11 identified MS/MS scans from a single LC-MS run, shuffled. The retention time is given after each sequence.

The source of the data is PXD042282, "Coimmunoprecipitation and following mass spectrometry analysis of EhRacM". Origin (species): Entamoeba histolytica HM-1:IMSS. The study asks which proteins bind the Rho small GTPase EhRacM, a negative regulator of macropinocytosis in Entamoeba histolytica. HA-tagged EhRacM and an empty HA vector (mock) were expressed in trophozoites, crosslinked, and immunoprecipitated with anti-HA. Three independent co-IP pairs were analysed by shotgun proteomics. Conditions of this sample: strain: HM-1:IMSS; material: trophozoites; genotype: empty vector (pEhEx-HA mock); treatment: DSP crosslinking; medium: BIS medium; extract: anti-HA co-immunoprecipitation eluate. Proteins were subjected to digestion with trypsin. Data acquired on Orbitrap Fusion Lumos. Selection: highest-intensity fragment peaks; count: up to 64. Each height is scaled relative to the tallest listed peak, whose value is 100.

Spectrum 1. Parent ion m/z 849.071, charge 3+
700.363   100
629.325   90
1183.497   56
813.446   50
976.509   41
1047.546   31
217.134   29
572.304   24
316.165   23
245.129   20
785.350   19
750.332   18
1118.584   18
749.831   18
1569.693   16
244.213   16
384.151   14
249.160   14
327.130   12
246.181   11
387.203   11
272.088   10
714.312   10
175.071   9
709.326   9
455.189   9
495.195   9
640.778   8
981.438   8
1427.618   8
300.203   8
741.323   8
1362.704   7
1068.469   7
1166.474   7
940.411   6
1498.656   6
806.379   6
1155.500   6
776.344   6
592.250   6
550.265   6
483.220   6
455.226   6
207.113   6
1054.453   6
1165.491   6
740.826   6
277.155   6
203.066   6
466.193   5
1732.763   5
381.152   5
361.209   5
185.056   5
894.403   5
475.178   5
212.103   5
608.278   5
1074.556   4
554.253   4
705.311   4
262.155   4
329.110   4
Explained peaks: y2 +VK = 246.181, y3 +D = 361.209, y5 +PN = 572.304, y6 +G = 629.325, y7 +A = 700.363, y8 +I = 813.446, y9 +Y = 976.509, y10 +A = 1047.546, y11 +A = 1118.584, y13 +PF = 1362.704, b2 +DS = 203.066, b5 +SGQ = 475.178, b9 = 940.411, b11 +GG = 1054.453, b12 +E = 1183.497, b12(2+) = 592.250, b13(2+) +P = 640.778, b14 +F = 1427.618, b14(2+) = 714.312, b15 +A = 1498.656, b15(2+) = 749.831, b16 +A = 1569.693, b16(2+) = 785.350, b17 +Y = 1732.763, b2-H2O = 185.056, b3-H2O = 272.088, b4-H2O = 329.110, b12-H2O = 1165.491, b12-NH3 = 1166.474, b14-H2O(2+) = 705.311, b15-H2O(2+) = 740.826, b15-NH3(2+) = 741.323, b16-H2O(2+) = 776.344, a2 = 175.071, a12 = 1155.500, internal PN = 212.103, internal PF-CO = 217.134, internal PF = 245.129, internal YI-CO = 249.160, internal YI = 277.155, internal PFA = 316.165, internal PND = 327.130, internal HGGE = 381.152, internal GPND = 384.151, internal PFAA = 387.203, internal PFAAY = 550.265, b15(2+) 13C = 750.332
Top hit: DSSGQTINHGGEPFAAYIAGPNDVK - 99%
tR = 64.2 min

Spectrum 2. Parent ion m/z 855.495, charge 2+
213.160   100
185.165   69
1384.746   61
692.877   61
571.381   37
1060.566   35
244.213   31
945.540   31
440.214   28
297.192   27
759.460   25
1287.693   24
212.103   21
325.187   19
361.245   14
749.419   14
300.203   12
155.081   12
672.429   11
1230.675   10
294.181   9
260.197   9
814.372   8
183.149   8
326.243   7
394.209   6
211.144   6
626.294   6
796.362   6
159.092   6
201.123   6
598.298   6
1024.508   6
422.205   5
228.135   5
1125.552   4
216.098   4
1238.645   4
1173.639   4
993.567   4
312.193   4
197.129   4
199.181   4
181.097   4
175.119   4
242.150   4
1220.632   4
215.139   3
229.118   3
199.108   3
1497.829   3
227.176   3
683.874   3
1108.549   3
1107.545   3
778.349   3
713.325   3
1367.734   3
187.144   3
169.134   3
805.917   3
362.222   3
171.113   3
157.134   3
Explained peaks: y2 +LK = 260.197, y3 +T = 361.245, y5 +PI = 571.381, y6 +T = 672.429, y7 +S = 759.460, y8 +W = 945.540, y9 +D = 1060.566, y11 +GI = 1230.675, y12 +G = 1287.693, y13 +P = 1384.746, y13(2+) = 692.877, y14 +L = 1497.829, y14(2+) = 749.419, b2 +VI = 213.160, b3 +L = 326.243, y13-H2O(2+) = 683.874, a2 = 185.165, internal PG = 155.081, internal GI = 171.113, internal TP-H2O = 181.097, internal LP-CO = 183.149, internal IT-CO = 187.144, internal IT-H2O = 197.129, internal TP = 199.108, internal IL-CO = 199.181, internal ID-CO = 201.123, internal LP = 211.144, internal PGG = 212.103, internal IT = 215.139, internal IL = 227.176, internal GGI = 228.135, internal ID = 229.118, internal TPI-H2O = 294.181, internal TPI = 312.193, internal LPGG = 325.187, internal PGGID = 440.214, internal PGGIDW = 626.294, Imm-W = 159.092
Top hit: VILPGGIDWSTPITLK - 99%
tR = 84.4 min

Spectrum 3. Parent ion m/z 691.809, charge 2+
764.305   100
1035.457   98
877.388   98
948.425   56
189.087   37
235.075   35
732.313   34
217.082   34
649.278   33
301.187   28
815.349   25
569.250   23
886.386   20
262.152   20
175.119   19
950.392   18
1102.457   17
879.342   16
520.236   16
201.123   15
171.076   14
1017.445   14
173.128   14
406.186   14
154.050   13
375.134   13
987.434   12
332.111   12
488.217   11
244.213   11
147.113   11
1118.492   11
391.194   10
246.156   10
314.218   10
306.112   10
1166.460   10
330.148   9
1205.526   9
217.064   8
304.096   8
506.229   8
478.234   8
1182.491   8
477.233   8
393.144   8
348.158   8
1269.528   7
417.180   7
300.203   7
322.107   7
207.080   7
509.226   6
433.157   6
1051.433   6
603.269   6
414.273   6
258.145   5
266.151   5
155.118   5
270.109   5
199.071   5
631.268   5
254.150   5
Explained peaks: y1 +R = 175.119, y2 +S = 262.152, y3 +E = 391.194, y4 +E = 520.236, y5 +E = 649.278, y6 +D = 764.305, y7 +I = 877.388, y8 +A = 948.425, y9 +S = 1035.457, y10 +M[+15.9949] = 1182.491, y11 +S = 1269.528, b2 +LS = 201.123, b3 +M[+15.9949] = 348.158, b5 +SA = 506.229, y5-H2O = 631.268, y9-H2O = 1017.445, y9-H2O(2+) = 509.226, y10-CH4SO = 1118.492, y11-CH4SO = 1205.526, b3-H2O = 330.148, b4-H2O = 417.180, b5-H2O = 488.217, a2 = 173.128, a5 = 478.234, internal ES-CO = 189.087, internal ES-H2O = 199.071, internal SM[+15.9949]-CO = 207.080, internal SM[+15.9949]-H2O = 217.064, internal ES = 217.082, internal SM[+15.9949] = 235.075, internal SM[+15.9949]S-H2O = 304.096, internal M[+15.9949]SA = 306.112, internal SM[+15.9949]S = 322.107, internal SM[+15.9949]SA = 393.144
Top hit: LSM[+15.9949]SAIDEEESR - 99%
tR = 35.8 min

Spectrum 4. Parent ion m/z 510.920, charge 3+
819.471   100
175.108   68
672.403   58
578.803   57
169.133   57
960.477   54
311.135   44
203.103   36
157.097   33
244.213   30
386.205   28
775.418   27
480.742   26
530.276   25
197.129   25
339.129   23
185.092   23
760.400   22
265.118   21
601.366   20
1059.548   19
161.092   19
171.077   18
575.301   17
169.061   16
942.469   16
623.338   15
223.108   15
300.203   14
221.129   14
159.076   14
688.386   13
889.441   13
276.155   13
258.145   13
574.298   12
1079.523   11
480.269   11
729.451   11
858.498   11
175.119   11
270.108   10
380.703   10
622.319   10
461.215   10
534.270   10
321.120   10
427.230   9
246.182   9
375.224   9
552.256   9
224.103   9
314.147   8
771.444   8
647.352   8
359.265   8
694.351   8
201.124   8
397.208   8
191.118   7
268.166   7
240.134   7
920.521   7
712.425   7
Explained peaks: y2 +EK = 276.155, y5 +ISF = 623.338, y6 +H = 760.400, y6(2+) = 380.703, y7 +E = 889.441, y8 +A = 960.477, y8(2+) = 480.742, y9 +V = 1059.548, y9(2+) = 530.276, y10(2+) +P = 578.803, y11(2+) +S = 622.319, y2-H2O = 258.145, y8-H2O = 942.469, b2-H2O = 169.061, b3-H2O = 270.108, a2 = 159.076, internal PVA = 268.166, internal PVAE = 397.208, internal PVAEH = 534.270, internal PVAEHI = 647.352
Top hit: EGTSPVAEHISFEK - 99%
Another precursor seems to contribute: TTFANQLVK (2+, m/z 511.29): b2 = 203.103, y2 = 246.182, y3 = 359.265, y5 = 601.366, y6 = 672.403, y7 = 819.471, y8 = 920.521
tR = 47.6 min

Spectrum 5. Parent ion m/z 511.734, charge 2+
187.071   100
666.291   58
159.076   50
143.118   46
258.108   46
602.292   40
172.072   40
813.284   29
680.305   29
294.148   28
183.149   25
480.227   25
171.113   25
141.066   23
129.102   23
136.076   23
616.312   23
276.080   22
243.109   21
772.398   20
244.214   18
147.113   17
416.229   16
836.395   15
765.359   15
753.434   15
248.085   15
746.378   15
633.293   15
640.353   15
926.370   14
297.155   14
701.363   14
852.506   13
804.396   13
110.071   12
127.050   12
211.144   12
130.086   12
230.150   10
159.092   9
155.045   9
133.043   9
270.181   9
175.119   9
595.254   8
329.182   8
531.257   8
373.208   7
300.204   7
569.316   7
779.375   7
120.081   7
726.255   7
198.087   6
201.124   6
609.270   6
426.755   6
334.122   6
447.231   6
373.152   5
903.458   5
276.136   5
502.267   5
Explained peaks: y1 +K = 147.113, y2 +M[+15.9949] = 294.148, y3 +W = 480.227, y4 +D = 595.254, y5 +A = 666.291, y6 +V = 765.359, y7 +A = 836.395, b2 +GE = 187.071, b3 +A = 258.108, y1-H2O = 129.102, y1-NH3 = 130.086, y2-CH4SO = 230.150, y2-H2O = 276.136, y3-CH4SO = 416.229, y4-CH4SO = 531.257, y5-CH4SO = 602.292, y6-CH4SO = 701.363, y7-CH4SO = 772.398, a2 = 159.076, internal ADW = 373.152, Imm-W = 159.092
Top hit: GEAVADWM[+15.9949]K - 99%
Another precursor seems to contribute: GNAVAEWM[+15.9949]K (2+, m/z 511.24): b2 = 172.072, b3 = 243.109, y4 = 609.270, y5 = 680.305, y6 = 779.375
tR = 39.9 min

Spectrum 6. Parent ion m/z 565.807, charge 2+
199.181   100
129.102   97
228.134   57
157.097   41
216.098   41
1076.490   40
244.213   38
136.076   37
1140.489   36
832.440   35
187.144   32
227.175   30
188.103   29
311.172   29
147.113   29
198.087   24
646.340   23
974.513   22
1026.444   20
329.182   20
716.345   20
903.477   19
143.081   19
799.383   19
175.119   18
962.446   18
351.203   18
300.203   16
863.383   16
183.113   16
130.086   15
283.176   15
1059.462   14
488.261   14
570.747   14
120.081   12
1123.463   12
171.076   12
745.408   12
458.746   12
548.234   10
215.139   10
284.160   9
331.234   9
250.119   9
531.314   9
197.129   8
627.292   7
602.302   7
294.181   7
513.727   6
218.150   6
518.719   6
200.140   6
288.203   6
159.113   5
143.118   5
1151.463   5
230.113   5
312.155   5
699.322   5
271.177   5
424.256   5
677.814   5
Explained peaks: y1 +K = 147.113, y2 +A = 218.150, y3 +L = 331.234, y5 +AE = 531.314, y6 +D = 646.340, y7 +V = 745.408, y8 +S = 832.440, y9 +A = 903.477, y10 +A = 974.513, b2 +GV = 157.097, b3 +A = 228.134, y1-NH3 = 130.086, a2 = 129.102, a3 = 200.140, internal AAS = 230.113, internal VAAS = 329.182
Top hit: GVAASVDAELAK - 99%
Another precursor seems to contribute: ILNTINYM[+15.9949]NNHGFK (3+, m/z 565.62): b2 = 227.175, y2 = 294.181, y3 = 351.203, y4 = 488.261, y5 = 602.302, y6 = 716.345, y7 = 863.383, y8 = 1026.444, y9 = 1140.489
tR = 48.7 min

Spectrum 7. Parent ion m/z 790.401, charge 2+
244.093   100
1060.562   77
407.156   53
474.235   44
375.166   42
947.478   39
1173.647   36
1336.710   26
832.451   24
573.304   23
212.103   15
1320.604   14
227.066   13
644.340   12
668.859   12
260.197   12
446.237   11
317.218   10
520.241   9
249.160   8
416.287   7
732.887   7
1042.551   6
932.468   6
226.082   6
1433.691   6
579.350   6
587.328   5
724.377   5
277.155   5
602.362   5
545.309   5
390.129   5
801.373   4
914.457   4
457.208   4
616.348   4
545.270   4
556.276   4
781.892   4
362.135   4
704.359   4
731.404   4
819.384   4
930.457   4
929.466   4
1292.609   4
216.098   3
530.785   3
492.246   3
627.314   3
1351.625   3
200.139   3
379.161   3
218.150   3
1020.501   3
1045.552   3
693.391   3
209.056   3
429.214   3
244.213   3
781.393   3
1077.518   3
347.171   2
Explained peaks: y2 +LK = 260.197, y5 +RGE = 602.362, y6 +E = 731.404, y7 +T = 832.451, y8 +D = 947.478, y9 +L = 1060.562, y9(2+) = 530.785, y10 +I = 1173.647, y10(2+) = 587.328, y11 +Y = 1336.710, y11(2+) = 668.859, y12(2+) +Q = 732.887, b2 +DQ = 244.093, b3 +Y = 407.156, b4 +I = 520.241, b11 = 1320.604, b12 +L = 1433.691, y8-H2O = 929.466, y8-NH3 = 930.457, y9-H2O = 1042.551, y12-NH3(2+) = 724.377, b2-H2O = 226.082, b2-NH3 = 227.066, b3-NH3 = 390.129, a2 = 216.098, a3 = 379.161, a4 = 492.246, a11 = 1292.609, precursor-H2O(2+) = 781.393, precursor-NH3(2+) = 781.892, internal YI-CO = 249.160, internal YI = 277.155
Top hit: DQYILDTERGELK - 99%
tR = 52.4 min

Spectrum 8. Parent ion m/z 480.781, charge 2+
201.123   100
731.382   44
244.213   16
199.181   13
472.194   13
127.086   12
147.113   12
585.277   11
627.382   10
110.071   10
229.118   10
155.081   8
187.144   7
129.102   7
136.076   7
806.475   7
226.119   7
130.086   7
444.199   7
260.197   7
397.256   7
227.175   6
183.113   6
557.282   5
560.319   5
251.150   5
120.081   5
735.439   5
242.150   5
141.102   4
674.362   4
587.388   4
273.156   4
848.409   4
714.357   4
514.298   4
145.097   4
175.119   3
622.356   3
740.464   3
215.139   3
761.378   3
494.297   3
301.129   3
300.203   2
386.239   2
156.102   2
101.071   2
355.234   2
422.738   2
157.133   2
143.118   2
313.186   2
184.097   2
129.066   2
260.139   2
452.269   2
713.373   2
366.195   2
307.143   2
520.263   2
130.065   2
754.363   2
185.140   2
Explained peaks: y1 +K = 147.113, y2 +L = 260.197, y4 +AY = 494.297, y5 +Q = 622.356, y6 +L = 735.439, y7 +A = 806.475, y8(2+) +P = 452.269, b2 +GP = 155.081, b3 +A = 226.119, y1-H2O = 129.102, y1-NH3 = 130.086, a2 = 127.086, Imm-Q = 101.071, Imm-Y = 136.076
Top hit: GPALQAYLK - 99%
tR = 54.4 min

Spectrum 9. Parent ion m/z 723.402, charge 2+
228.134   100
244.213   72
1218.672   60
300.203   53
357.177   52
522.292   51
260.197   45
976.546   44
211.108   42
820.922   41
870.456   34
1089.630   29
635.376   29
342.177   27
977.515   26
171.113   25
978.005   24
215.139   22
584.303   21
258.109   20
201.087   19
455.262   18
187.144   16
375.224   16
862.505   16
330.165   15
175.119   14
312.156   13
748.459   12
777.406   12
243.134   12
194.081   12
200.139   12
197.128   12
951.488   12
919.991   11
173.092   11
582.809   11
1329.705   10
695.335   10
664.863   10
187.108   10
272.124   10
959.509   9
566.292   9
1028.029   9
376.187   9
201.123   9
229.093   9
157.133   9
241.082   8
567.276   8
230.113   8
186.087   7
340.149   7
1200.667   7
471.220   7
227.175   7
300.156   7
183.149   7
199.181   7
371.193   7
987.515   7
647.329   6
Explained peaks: y2 +IK = 260.197, y3 +D = 375.224, y4 +F = 522.292, y5 +I = 635.376, y6 +L = 748.459, y7 +N = 862.505, y8 +N = 976.546, y9 +I = 1089.630, y10 +E = 1218.672, b2 +VQ = 228.134, b3 +E = 357.177, b5 +IN = 584.303, y10-H2O = 1200.667, y11-NH3 = 1329.705, y11-H2O(2+) = 664.863, b2-NH3 = 211.108, b3-NH3 = 340.149, b5-H2O = 566.292, b5-NH3 = 567.276, a2 = 200.139, internal LI-CO = 199.181, internal EI-CO = 215.139, internal LI = 227.175, internal NN = 229.093, internal QE-CO = 230.113, internal EI = 243.134, internal QE = 258.109, internal INN = 342.177, internal QEI = 371.193, internal IFD = 376.187, internal INNL = 455.262, internal EINN = 471.220
Top hit: VQEINNLIFDIK - 99%
tR = 75.9 min

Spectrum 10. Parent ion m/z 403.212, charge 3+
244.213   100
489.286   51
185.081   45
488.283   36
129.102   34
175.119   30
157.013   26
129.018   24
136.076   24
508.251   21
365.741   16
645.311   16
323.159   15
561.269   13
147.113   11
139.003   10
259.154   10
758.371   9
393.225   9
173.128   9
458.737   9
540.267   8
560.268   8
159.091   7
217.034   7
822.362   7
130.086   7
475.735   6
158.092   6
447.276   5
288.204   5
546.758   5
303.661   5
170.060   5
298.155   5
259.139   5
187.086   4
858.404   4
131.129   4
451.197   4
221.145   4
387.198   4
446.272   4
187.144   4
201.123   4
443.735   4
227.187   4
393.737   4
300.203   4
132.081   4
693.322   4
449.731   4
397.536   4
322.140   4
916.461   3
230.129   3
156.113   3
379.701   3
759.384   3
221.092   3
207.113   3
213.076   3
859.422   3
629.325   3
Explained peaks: y1 +R = 175.119, y3 +AF = 393.225, y4 +D = 508.251, y5 +H = 645.311, y5(2+) = 323.159, y6(2+) +L = 379.701, y8 +GT = 916.461, y8(2+) = 458.737, y9(2+) +Y = 540.267, y1-NH3 = 158.092, y8-H2O(2+) = 449.731, precursor-NH3(3+) = 397.536, internal YGT = 322.140, Imm-Y = 136.076
Top hit: KYGTLHDAFR - 99%
tR = 36.0 min

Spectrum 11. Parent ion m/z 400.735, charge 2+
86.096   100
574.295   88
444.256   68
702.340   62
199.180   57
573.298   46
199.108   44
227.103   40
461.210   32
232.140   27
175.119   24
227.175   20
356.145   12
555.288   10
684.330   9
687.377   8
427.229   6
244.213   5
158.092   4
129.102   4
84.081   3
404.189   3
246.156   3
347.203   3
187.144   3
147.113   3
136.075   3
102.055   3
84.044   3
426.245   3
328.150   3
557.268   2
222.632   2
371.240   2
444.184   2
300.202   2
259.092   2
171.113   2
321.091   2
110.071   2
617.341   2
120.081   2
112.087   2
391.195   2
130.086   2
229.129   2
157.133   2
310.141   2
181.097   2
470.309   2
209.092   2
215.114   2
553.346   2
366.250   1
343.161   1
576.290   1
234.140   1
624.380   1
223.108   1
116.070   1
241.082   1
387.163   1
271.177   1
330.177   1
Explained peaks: y1 +R = 175.119, y2 +G = 232.140, y4 +GD = 404.189, y5 +G = 461.210, y6 +I = 574.295, y7 +I = 687.377, b2 +II = 227.175, y1-NH3 = 158.092, y2-NH3 = 215.114, y4-NH3 = 387.163, y5-NH3 = 444.184, y6-NH3 = 557.268, a2 = 199.180, internal IG = 171.113, internal IGGD = 343.161, Imm-L/I = 86.096, Imm-R-NH3 = 112.087
Top hit: IIIGGDGR - 99%
tR = 36.1 min